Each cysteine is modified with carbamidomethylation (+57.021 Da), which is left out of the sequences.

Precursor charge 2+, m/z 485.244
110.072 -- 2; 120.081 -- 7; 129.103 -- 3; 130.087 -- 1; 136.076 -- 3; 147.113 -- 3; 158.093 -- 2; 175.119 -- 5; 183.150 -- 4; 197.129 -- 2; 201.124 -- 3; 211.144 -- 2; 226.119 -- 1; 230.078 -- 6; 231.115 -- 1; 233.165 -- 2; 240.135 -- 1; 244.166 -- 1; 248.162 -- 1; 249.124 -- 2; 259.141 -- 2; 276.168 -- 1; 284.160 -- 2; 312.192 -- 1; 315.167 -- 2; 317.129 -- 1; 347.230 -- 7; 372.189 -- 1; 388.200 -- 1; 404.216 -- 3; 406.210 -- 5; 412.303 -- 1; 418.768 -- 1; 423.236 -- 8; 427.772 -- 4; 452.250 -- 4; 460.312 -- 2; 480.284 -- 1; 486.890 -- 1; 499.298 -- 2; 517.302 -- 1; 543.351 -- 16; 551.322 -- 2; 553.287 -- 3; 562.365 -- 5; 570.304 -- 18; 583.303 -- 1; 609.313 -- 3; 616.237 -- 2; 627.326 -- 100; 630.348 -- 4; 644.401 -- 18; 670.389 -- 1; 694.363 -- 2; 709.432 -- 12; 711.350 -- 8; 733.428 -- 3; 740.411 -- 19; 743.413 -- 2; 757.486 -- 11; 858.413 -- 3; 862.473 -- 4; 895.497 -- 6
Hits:
* GGDLGFFTR (confident, 99%)
Modifications: none
Formula: C44H64N12O13
Monoisotopic mass: 968.4716 Da
Bond coverage: 6 of 8
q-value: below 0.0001
Protein: Peptidyl-prolyl cis-trans isomerase (BN1205_075520, B9PKZ1)
Fragment annotation:
imm F 120.08
y1-NH3+ 158.09
y1+ 175.12
b3+ 230.08
int FT-H2O 231.12
int FT 249.12
y2-NH3+ 259.14
y2+ 276.17
y3-NH3+ 406.21
y3+ 423.24
y4+ 570.30
y5-H2O+ 609.31
y5+ 627.33
y6+ 740.41

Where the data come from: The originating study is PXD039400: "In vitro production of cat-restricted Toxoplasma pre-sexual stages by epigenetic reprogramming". Species listed for the study: Homo sapiens and Toxoplasma gondii RH. Sample details: strain: RH AP2XII-1 mAID / AP2XI-2 mAID; material: infected human foreskin fibroblast cells; genotype: AP2XII-1 and AP2XI-2 conditional double knockdown (auxin-inducible degron); treatment: indole-3-acetic acid (AP2 depletion); time: 48 h; medium: DMEM with 10% fetal bovine serum. Enzyme used for proteolysis: trypsin. Note that the instrument was Q Exactive HF.